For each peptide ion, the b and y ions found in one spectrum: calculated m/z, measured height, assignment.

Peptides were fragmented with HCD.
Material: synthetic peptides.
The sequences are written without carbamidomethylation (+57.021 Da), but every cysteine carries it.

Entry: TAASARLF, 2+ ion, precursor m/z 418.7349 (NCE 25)
173.0921/62.99 b2
244.1292/8.00 b3
332.6925/3.00 y6 2+
368.2110/1.00 y7 2+
435.2714/2.00 y3
506.3085/10.00 y4
593.3406/37.01 y5
664.3777/100.00 y6
671.3835/1.00 b7
735.4148/10.00 y7

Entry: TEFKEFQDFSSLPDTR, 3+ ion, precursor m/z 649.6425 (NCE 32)
175.1190/5.00 y1
231.0975/34.01 b2
244.6268/14.00 y4 2+
276.1666/100.00 y2
301.1689/2.00 y5 2+
378.1660/5.00 b3
391.1936/3.00 y3
488.2463/79.00 y4
506.2609/2.00 b4
513.2324/8.00 b8 2+
601.3304/14.00 y5
630.2826/2.00 b10 2+
635.3035/7.00 b5
688.3624/38.99 y6
775.3945/54.00 y7
782.3719/6.00 b6
785.3808/2.00 y13 2+
858.9150/4.00 y14 2+
910.4305/5.00 b7
922.4629/10.00 y8
1025.4574/22.00 b8
1037.4899/9.00 y9
1172.5259/2.00 b9
1312.6168/3.00 y11
1346.5900/1.00 b11
1441.6594/2.00 y12

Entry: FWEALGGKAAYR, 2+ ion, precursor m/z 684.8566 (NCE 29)
175.1190/23.00 y1
334.1550/54.98 b2
338.1823/7.00 y2
409.2194/4.00 y3
418.2429/9.00 y8 2+
453.7614/20.00 y9 2+
463.1976/28.00 b3
480.2565/11.00 y4
518.2827/30.00 y10 2+
534.2347/22.00 b4
608.3515/5.00 y5
611.3224/32.01 y11 2+
647.3188/9.00 b5
665.3729/17.00 y6
722.3944/100.00 y7
835.4785/46.00 y8
906.5156/47.00 y9
1035.5582/64.01 y10

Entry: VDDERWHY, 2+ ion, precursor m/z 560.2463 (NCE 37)
182.0812/45.00 y1
215.1026/22.00 b2
319.1401/60.01 y2
330.1296/10.00 b3
395.6852/21.00 y5 2+
401.1799/15.00 b6 2+
453.1987/11.00 y6 2+
469.7094/6.00 b7 2+
505.2194/10.00 y3
510.7121/12.00 y7 2+
615.2733/64.99 b5
661.3205/21.00 y4
790.3631/72.02 y5
801.3526/16.00 b6
905.3900/60.01 y6
938.4115/13.00 b7
1020.4170/100.00 y7

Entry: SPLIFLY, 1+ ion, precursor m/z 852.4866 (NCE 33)
182.0812/2.00 y1
185.0921/14.00 b2
295.1652/7.00 y2
298.1761/100.00 b3
411.2602/37.01 b4
442.2336/2.00 y3
558.3286/25.00 b5
671.4127/5.00 b6

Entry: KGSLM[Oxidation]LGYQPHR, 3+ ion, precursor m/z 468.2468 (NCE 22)
175.1190/6.00 y1
205.1190/16.00 y3 2+
267.1412/7.00 b5 2+
269.1483/2.00 y4 2+
312.1779/3.00 y2
323.6833/3.00 b6 2+
350.6799/4.00 y5 2+
352.1940/16.00 b7 2+
379.1906/4.00 y6 2+
386.2398/4.00 b4
409.2306/100.00 y3
433.7257/8.00 b8 2+
435.7327/3.00 y7 2+
497.7549/8.00 b9 2+
533.2752/17.00 b5
537.2892/18.99 y4
609.3084/2.00 y10 2+
614.8108/3.00 b11 2+
637.8192/16.00 y11 2+
646.3593/8.00 b6
700.3525/11.00 y5
703.3807/34.01 b7
757.3740/11.00 y6
866.4440/23.00 b8
870.4581/3.00 y7
994.5026/7.00 b9

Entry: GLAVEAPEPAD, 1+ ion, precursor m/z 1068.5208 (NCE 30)
171.1128/3.00 b2
205.0819/3.00 y2
242.1499/13.00 b3
302.1347/100.00 y3
341.2183/4.00 b4
431.1772/3.00 y4
470.2609/10.00 b5
528.2300/54.00 y5
541.2980/11.00 b6
599.2672/15.00 y6
638.3508/5.00 b7
767.3934/6.00 b8

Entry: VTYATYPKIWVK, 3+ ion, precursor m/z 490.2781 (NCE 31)
147.1128/66.99 y1
201.1234/54.98 b2
246.1812/27.00 y2
385.7498/24.00 y6 2+
432.2605/17.00 y3
467.2815/16.00 y7 2+
517.8053/26.00 y8 2+
519.2869/3.00 b9 2+
545.3446/11.00 y4
553.3239/66.02 y9 2+
634.8555/100.00 y10 2+
673.4396/7.00 y5
685.3793/58.98 y11 2+
770.4923/99.02 y6
933.5557/23.00 y7
1034.6033/28.00 y8
1105.6405/28.00 y9